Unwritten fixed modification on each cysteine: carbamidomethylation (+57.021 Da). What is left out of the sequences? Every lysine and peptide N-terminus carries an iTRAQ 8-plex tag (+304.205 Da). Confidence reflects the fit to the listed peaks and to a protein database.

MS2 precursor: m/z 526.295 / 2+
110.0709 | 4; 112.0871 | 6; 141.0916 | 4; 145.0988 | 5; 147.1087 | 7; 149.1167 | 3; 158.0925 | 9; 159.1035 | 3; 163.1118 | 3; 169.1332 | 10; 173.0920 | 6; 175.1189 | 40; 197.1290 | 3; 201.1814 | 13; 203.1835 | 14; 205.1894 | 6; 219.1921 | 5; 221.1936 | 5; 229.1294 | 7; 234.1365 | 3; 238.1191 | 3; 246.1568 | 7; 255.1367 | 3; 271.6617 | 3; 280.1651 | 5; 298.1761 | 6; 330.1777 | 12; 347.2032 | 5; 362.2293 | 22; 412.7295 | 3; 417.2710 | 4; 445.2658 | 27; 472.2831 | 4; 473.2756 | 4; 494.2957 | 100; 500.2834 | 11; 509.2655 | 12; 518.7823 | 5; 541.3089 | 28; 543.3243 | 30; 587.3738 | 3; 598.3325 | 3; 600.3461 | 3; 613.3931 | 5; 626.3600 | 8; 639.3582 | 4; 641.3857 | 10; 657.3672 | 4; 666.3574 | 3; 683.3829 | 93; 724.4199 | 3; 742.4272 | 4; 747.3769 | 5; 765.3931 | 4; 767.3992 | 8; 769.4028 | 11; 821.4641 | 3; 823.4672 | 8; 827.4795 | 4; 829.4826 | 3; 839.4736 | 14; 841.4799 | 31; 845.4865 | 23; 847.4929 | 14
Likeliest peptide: GM(ox)PVTAR - 95%
PTMs: oxidation on M2
Calculated mass: 1050.5799 Da
Explained intensity: 37%
Cleavages seen: 5 of 6
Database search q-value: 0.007
Fragment assignments: 112.0871 = immonium R-NH3 | 158.0925 = y1-NH3 | 175.1189 = y1 | 229.1294 = y2-NH3 | 246.1568 = y2 | 280.1651 = internal PVT-H2O | 298.1761 = internal PVT | 330.1777 = y3-NH3 | 347.2032 = y3 | 362.2293 = b1 | 494.2957 = precursor-CH4SO++ | 509.2655 = b2 | 543.3243 = y5 | 626.3600 = y6-CH4SO

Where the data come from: Source organism: Capra hircus. Sample details: strain: Anhui white goat; material: ovary; itraq mix: prepubertal and pubertal ovaries. The proteins had been digested by trypsin. The measurements were made on Q Exactive HF.